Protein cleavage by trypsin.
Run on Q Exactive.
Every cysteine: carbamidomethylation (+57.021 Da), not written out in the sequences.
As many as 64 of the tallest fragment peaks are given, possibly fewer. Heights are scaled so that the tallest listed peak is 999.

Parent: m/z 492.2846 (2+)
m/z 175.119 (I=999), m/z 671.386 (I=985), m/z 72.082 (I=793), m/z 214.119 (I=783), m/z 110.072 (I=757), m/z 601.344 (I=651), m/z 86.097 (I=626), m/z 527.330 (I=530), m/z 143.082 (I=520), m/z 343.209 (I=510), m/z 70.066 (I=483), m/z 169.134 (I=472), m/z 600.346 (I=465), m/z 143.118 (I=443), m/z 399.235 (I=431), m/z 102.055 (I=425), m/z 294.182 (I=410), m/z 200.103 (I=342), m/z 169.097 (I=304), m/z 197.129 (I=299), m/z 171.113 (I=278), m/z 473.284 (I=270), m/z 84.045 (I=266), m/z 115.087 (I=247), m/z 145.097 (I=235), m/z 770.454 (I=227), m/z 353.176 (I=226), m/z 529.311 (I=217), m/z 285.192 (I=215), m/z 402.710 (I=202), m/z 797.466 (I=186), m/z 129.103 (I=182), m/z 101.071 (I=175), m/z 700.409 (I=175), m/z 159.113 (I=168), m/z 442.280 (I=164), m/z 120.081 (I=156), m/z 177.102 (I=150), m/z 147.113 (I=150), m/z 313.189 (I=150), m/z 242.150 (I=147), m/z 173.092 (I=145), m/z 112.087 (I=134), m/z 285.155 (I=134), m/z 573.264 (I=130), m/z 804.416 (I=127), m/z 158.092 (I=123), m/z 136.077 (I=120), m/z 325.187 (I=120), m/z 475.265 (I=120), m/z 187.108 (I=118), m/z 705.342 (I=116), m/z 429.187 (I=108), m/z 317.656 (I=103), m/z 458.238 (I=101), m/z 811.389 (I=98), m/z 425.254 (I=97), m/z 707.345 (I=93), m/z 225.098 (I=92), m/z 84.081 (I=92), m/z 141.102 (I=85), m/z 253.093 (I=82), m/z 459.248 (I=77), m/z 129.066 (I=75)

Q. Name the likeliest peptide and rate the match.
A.
1) AAAVAASPGLR	99%

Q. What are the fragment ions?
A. [(175.119, "y1"), (442.280, "y4"), (529.311, "y5"), (600.346, "y6"), (671.386, "y7"), (770.454, "y8"), (143.082, "b2"), (214.119, "b3"), (313.189, "b4"), (158.092, "y1-17"), (425.254, "y4-17"), (115.087, "a2"), (285.192, "a4"), (242.150, "internal AAV"), (70.066, "immonium P"), (72.082, "immonium V"), (86.097, "immonium L/I"), (112.087, "immonium R-17")]

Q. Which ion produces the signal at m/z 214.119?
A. The ion observed at m/z 214.119 is b3. It represents the first 3 residues (AAA), charge 1+.

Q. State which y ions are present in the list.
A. y1, y4, y5, y6, y7 and y8.

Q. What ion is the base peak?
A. m/z 175.119: y1, the last residue (R), charge 1+.